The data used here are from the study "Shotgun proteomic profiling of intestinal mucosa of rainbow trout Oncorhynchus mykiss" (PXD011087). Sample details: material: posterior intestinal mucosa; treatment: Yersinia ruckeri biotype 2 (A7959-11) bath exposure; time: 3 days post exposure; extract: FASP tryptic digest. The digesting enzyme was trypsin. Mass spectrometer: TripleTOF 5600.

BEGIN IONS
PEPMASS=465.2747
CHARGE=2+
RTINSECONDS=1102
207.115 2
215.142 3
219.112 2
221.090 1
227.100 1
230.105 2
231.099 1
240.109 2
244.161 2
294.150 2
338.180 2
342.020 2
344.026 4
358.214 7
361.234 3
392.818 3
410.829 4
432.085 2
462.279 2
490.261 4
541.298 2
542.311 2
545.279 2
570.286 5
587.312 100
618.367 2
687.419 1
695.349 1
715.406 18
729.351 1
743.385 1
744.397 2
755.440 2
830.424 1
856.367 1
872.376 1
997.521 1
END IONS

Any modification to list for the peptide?
None.

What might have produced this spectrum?
TLKPESVR
Chance of being right: 95%

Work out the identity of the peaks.
  215.14 b2
  358.21 y6(2+)
  490.26 y4
  570.29 y5-17
  587.31 y5
  715.41 y6
  755.44 b7

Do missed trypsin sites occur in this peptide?
Missed sites: 0.